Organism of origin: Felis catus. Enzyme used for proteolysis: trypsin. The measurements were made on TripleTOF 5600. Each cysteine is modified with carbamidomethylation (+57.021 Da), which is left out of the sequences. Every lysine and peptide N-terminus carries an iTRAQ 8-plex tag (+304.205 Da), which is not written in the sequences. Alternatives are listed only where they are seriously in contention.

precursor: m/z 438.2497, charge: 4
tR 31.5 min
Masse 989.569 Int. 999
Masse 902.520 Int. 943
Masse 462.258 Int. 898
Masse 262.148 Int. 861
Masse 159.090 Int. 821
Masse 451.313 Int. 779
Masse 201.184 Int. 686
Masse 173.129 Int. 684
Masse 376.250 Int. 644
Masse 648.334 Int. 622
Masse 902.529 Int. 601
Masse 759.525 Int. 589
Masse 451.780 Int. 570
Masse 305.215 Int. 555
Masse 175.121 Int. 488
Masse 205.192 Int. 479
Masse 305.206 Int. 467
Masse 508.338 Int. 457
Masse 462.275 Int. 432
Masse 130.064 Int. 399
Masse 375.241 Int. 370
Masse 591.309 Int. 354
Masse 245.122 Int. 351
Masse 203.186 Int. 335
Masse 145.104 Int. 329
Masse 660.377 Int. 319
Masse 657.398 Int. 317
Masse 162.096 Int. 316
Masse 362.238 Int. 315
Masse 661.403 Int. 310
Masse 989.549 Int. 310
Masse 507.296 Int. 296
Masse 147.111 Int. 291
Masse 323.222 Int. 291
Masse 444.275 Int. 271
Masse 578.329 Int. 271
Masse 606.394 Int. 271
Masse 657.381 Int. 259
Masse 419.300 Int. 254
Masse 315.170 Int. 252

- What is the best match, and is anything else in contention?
  RVNLDSLGESISR, secure

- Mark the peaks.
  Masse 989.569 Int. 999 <b6>
Masse 902.520 Int. 943 <unknown>
Masse 462.258 Int. 898 <unknown>
Masse 262.148 Int. 861 <y2>
Masse 159.090 Int. 821 <unknown>
Masse 451.313 Int. 779 <unknown>
Masse 201.184 Int. 686 <unknown>
Masse 173.129 Int. 684 <unknown>
Masse 376.250 Int. 644 <unknown>
Masse 648.334 Int. 622 <y6>
Masse 902.529 Int. 601 <b5>
Masse 759.525 Int. 589 <unknown>
Masse 451.780 Int. 570 <b5^2>
Masse 305.215 Int. 555 <intact tag>
Masse 175.121 Int. 488 <y1>
Masse 205.192 Int. 479 <unknown>
Masse 305.206 Int. 467 <unknown>
Masse 508.338 Int. 457 <unknown>
Masse 462.275 Int. 432 <y4>
Masse 130.064 Int. 399 <unknown>
Masse 375.241 Int. 370 <y3>
Masse 591.309 Int. 354 <y5>
Masse 245.122 Int. 351 <y2-NH3>
Masse 203.186 Int. 335 <unknown>
Masse 145.104 Int. 329 <unknown>
Masse 660.377 Int. 319 <unknown>
Masse 657.398 Int. 317 <b3-NH3>
Masse 162.096 Int. 316 <unknown>
Masse 362.238 Int. 315 <unknown>
Masse 661.403 Int. 310 <unknown>
Masse 989.549 Int. 310 <unknown>
Masse 507.296 Int. 296 <unknown>
Masse 147.111 Int. 291 <unknown>
Masse 323.222 Int. 291 <unknown>
Masse 444.275 Int. 271 <unknown>
Masse 578.329 Int. 271 <unknown>
Masse 606.394 Int. 271 <unknown>
Masse 657.381 Int. 259 <unknown>
Masse 419.300 Int. 254 <unknown>
Masse 315.170 Int. 252 <unknown>